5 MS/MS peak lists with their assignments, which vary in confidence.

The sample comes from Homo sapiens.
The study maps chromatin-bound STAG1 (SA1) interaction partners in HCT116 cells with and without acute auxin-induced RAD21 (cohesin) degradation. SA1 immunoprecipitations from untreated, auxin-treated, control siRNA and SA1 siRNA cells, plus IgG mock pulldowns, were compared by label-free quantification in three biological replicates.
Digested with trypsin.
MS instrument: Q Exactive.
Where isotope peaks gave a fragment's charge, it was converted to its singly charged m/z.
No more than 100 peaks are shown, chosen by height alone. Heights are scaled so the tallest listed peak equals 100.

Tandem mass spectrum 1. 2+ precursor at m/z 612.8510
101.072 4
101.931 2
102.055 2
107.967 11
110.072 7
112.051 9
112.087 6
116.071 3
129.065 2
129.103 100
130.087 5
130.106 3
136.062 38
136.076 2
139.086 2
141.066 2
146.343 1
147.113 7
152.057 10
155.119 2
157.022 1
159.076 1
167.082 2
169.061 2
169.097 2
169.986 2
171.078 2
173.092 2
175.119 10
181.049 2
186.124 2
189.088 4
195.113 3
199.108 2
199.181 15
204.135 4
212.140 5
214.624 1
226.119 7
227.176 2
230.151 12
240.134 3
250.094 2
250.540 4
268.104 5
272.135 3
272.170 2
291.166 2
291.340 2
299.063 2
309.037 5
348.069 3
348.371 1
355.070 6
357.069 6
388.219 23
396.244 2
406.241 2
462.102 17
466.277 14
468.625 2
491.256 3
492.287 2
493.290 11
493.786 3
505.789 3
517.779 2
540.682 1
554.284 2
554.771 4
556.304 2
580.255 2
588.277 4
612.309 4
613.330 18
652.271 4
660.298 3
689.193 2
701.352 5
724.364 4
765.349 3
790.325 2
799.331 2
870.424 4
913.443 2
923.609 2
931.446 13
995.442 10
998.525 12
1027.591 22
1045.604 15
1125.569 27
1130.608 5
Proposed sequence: IIKEQPQPSGK (prob. 0.90)
Matched intensity: 32%
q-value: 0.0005
Precursor neutral mass: 1223.687 Da
Order not shown by the fragments: E4-Q7
Peak annotations: 101.07 (immonium Q) | 102.06 (immonium E) | 129.10 (y1-H2O+) | 130.09 (y1-NH3+) | 130.11 (y1-H2O+ isotope) | 147.11 (y1+) | 186.12 (y2-H2O+) | 199.18 (a2+) | 204.14 (y2+) | 227.18 (b2+) | 291.17 (y3+) | 388.22 (y4+) | 491.26 (y9-NH3++) | 556.30 (y10++) | 724.36 (y7-NH3+) | 870.42 (y8+) | 998.53 (y9+)

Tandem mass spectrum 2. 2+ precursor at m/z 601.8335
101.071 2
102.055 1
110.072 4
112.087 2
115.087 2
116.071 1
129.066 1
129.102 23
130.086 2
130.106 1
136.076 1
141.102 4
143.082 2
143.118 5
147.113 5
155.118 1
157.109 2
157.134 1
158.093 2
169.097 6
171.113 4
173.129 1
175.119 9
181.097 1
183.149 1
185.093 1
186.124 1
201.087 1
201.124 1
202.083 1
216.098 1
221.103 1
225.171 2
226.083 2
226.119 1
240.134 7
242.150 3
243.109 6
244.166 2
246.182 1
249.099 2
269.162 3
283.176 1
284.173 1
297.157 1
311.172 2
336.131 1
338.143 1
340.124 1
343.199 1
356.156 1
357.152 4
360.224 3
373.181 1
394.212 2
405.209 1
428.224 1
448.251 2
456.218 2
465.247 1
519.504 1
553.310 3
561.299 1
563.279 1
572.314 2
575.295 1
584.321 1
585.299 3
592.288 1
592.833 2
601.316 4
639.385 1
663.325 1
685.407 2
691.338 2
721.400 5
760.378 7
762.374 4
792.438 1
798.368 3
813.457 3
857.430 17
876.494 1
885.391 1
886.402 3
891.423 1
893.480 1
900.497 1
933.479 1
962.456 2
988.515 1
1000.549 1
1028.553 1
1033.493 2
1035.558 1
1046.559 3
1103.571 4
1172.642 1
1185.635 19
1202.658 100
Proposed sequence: RLQSSLQSQR (prob. 0.90)
Matched intensity: 38%
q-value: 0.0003
Precursor neutral mass: 1201.652 Da
Order not shown by the fragments: Q3-S5
Peak annotations: 101.07 (immonium Q) | 112.09 (immonium R-NH3) | 157.11 (y1-H2O+) | 158.09 (y1-NH3+) | 175.12 (y1+) | 343.20 (b6++) | 373.18 (y3-NH3+) | 394.21 (y7-H2O++) | 572.31 (b5+) | 592.83 (prec-H2O++) | 685.41 (b6+) | 813.46 (b7+) | 900.50 (b8+) | 933.48 (y8+) | 1000.55 (a9+) | 1028.55 (b9+) | 1046.56 (y9+) | 1202.66 (prec+)

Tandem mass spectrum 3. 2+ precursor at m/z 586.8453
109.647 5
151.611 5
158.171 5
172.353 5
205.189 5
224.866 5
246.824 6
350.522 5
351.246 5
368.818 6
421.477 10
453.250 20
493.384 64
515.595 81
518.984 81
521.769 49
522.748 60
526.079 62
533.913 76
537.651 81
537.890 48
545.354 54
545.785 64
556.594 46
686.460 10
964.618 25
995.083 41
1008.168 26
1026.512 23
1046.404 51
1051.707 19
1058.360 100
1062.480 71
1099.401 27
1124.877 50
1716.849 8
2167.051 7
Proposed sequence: TIHTGKKPYK (prob. 0.60)
Precursor neutral mass: 1171.676 Da
Peak annotations: 453.25 (b4+)

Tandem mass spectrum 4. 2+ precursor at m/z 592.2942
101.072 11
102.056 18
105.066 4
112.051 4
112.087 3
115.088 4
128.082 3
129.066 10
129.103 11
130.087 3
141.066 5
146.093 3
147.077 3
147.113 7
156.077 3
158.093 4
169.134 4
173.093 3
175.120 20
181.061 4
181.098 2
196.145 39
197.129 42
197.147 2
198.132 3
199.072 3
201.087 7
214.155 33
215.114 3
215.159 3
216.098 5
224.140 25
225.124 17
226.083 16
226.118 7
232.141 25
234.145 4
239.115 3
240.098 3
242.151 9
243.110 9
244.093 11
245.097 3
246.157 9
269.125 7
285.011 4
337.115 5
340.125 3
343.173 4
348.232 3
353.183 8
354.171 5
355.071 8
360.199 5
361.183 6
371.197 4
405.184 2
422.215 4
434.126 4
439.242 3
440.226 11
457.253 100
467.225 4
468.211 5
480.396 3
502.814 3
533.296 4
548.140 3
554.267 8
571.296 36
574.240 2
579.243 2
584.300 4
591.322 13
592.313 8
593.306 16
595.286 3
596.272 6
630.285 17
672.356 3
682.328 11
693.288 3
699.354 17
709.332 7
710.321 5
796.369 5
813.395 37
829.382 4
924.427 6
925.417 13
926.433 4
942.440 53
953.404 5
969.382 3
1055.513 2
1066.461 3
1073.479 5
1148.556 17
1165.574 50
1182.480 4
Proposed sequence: QLENQNPQGR (prob. 0.99)
Matched intensity: 58%
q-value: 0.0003
Precursor neutral mass: 1182.574 Da
Order not shown by the fragments: Q1-L2
Peak annotations: 101.07 (a1+) | 102.06 (immonium E) | 112.09 (immonium R-NH3) | 158.09 (y1-NH3+) | 175.12 (y1+) | 214.16 (a2+) | 215.11 (y2-NH3+) | 215.16 (a2+ isotope) | 216.10 (int(EN-CO)) | 224.14 (b2-H2O+) | 225.12 (b2-NH3+) | 226.08 (int(EN-H2O)) | 226.12 (int(PQ)) | 232.14 (y2+) | 242.15 (b2+) | 243.11 (int(NQ)) | 244.09 (int(EN)) | 245.10 (int(EN) isotope) | 343.17 (y3-NH3+) | 353.18 (b3-H2O+) | 354.17 (b3-NH3+) | 360.20 (y3+) | 371.20 (b3+) | 439.24 (y4-H2O+) | 440.23 (y4-NH3+) | 457.25 (y4+) | 467.23 (b4-H2O+) | 468.21 (b4-NH3+) | 554.27 (y5-NH3+) | 571.30 (y5+) | 595.29 (b5-H2O+) | 596.27 (b5-NH3+) | 682.33 (y6-NH3+) | 699.35 (y6+) | 709.33 (b6-H2O+) | 796.37 (y7-NH3+) | 813.40 (y7+) | 924.43 (y8-H2O+) | 925.42 (y8-NH3+) | 942.44 (y8+)

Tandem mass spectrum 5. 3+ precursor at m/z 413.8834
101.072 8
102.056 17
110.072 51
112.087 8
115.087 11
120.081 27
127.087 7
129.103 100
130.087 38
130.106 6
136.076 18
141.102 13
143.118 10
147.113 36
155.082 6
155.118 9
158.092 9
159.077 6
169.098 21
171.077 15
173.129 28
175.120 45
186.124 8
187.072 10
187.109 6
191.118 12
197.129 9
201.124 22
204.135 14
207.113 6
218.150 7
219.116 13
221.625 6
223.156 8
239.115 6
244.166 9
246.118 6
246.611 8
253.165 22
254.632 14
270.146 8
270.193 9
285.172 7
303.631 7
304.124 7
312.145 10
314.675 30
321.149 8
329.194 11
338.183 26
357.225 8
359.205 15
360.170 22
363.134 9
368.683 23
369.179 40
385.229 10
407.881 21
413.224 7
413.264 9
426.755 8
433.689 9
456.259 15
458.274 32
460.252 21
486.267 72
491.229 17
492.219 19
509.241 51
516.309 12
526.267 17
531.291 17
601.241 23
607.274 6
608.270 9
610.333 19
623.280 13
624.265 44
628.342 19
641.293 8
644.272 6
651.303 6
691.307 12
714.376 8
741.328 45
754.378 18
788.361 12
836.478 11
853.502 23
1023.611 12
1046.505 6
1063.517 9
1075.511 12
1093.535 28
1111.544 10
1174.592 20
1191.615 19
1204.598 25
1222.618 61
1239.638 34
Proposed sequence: HSDISTIAGPNK (prob. 0.75)
Precursor neutral mass: 1238.628 Da
Peak annotations: 110.07 (immonium H) | 129.10 (y1-H2O+) | 130.09 (y1-NH3+) | 130.11 (y1-H2O+ isotope) | 147.11 (y1+) | 312.15 (b6-H2O++) | 321.15 (b6++) | 368.68 (b7-H2O++) | 407.88 (prec-H2O+++) | 486.27 (y5+) | 623.28 (b6-H2O+) | 641.29 (b6+) | 754.38 (b7+) | 1075.51 (b11-H2O+) | 1093.54 (b11+) | 1239.64 (prec+)